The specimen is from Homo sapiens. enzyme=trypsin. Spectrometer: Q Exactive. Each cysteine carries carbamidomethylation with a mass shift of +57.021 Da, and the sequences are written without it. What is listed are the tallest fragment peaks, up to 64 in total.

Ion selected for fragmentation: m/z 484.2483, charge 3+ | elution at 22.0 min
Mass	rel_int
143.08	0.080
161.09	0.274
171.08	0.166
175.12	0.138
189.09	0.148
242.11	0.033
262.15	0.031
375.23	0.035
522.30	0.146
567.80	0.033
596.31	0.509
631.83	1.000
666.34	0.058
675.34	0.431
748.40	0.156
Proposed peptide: TSAGTRQ(+0.98)PQ(+0.98)FISR - 95%
Molecular formula: C61H99N19O22 | Calculated monoisotopic mass: 1449.7212 Da | Error: +1.3 ppm | Protein: Vitronectin (VTN, P04004) | Residues the ladder does not order: T5-Q7, P8-Q9
Ions assigned: 161.09 is a2 | 171.08 is b2-H2O | 175.12 is y1 | 189.09 is b2 | 242.11 is b3-H2O | 262.15 is y2 | 375.23 is y3 | 522.30 is y4 | 567.80 is y9(2+) | 596.31 is y10(2+) | 631.83 is y11(2+) | 666.34 is y12-H2O(2+) | 675.34 is y12(2+) | 748.40 is y6